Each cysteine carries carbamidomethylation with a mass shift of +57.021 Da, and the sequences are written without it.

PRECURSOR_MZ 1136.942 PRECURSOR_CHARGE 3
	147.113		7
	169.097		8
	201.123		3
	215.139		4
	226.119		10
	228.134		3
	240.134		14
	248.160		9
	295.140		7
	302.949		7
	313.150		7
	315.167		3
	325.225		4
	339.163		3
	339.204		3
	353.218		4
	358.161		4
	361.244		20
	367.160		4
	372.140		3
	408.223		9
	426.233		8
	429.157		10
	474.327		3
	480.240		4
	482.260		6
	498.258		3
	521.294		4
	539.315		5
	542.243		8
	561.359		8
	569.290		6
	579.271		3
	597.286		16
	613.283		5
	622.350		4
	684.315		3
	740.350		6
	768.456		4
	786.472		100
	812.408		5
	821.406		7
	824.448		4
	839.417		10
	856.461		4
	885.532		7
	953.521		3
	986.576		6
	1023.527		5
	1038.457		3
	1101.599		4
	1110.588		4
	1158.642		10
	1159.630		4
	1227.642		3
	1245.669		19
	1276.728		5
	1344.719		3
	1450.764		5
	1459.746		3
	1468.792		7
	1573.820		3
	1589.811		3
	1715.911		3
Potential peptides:
1) EATTLANGVLASLNLPAAIEDVSGDTVPQSILTK 0.90
Mods: none
Molecular formula: C148H250N38O53
Explained intensity: 76%
Backbone bonds with an ion: 14 of 33
Precursor neutral mass: 3407.804 Da
Stretches of unproven order: E1-L15, P16-E20, P28-Q29
Matched peaks:
ion	m/z
y7	786.472
y3	361.244
y12	1245.669
internal PAAIED	597.286
internal PAA	240.134
internal PQ	226.119
b9-H2O	839.417
y11	1158.642
y2	248.160
y5	561.359
internal TVPQ	426.233
internal PA	169.097
y8	885.532
b15	1468.792
internal PQS-H2O	295.140
y1	147.113
internal PQS	313.150
b6-H2O	569.290
b8-H2O	740.350
y9	986.576
internal PAAIE	482.260
internal PQSIL	539.315
b11-H2O	1023.527
b15-H2O	1450.764
y7-H2O	768.456
internal IED	358.161
internal LPAA	353.218
y10	1101.599
internal TL	215.139
b12-H2O	1110.588
y4	474.327
y13	1344.719
y12-H2O	1227.642
b5-H2O	498.258
b7-NH3	684.315
y14	1459.746
internal SLN	315.167
internal SL	201.123
internal LN	228.134

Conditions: Species sampled: Cricetulus griseus. The sample: strain: CHO cells; material: cells; extract: membrane fraction. Cleavage enzyme: trypsin. What were the spectra measured on? Q Exactive HF. Note that fragments of known charge are reported as if singly charged.